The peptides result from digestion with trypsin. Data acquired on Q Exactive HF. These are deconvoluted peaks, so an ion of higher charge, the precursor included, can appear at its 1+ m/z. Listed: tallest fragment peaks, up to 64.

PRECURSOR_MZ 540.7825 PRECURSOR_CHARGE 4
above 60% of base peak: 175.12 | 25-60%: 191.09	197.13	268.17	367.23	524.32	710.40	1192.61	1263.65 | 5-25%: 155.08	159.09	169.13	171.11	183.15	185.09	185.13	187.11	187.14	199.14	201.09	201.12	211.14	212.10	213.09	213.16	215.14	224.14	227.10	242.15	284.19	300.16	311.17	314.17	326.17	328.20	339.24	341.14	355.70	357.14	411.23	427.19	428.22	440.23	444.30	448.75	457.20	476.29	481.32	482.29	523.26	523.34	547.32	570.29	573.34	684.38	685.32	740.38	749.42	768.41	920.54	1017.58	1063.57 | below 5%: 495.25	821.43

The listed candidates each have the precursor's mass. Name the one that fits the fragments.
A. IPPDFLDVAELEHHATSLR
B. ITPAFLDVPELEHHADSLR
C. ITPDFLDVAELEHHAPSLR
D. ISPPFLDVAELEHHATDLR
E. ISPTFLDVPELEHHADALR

Result: A, IPPDFLDVAELEHHATSLR.

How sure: 99%
Explained peaks: 175.12 (y1) | 1263.65 (y11) | 1192.61 (y10) | 183.15 (a2) | 684.38 (y6) | 685.32 (internal PPDFLD) | 411.23 (y7²⁺) | 211.14 (b2) | 1063.57 (y9) | 547.32 (y5) | 570.29 (b5) | 476.29 (y4) | 300.16 (internal VAE) | 314.17 (internal AEL) | 821.43 (y7)